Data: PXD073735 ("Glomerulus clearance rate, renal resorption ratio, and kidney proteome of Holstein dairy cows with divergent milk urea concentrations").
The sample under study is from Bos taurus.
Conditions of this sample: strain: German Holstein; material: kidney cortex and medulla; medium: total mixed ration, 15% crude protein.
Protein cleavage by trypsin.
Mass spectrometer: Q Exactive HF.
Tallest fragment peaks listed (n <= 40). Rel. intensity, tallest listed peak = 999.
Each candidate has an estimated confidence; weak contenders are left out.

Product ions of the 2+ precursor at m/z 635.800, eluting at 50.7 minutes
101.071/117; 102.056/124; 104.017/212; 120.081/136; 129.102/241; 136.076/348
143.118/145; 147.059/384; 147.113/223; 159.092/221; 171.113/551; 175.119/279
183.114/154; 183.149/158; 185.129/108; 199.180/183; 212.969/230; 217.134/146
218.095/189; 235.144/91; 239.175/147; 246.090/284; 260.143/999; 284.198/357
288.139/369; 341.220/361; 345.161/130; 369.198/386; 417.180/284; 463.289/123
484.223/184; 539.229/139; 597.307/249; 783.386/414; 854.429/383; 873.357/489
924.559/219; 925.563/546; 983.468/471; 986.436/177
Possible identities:
1) C(+71.04)LEAWLDGHR, 99%
Modifications: propionamide on C1
Elemental formula: C55H83N17O16S
Calculated mass: 1269.5924 Da
Cleavages seen: 7 of 9
From protein: 3-hydroxyanthranilate 3,4-dioxygenase (HAAO, Q0VCA8)
Protein positions: 182-191
Taxon: Bos taurus
Measured neutral mass: 1269.585 Da
Peptide ends: one end was not made by the enzyme
Annotation: 102.056 [imm E]; 147.059 [a1]; 159.092 [imm W]; 175.119 [y1]; 260.143 [a2]; 288.139 [b2]; 369.198 [y3]; 417.180 [b3]; 484.223 [y4]; 597.307 [y5]; 783.386 [y6]; 854.429 [y7]; 983.468 [y8]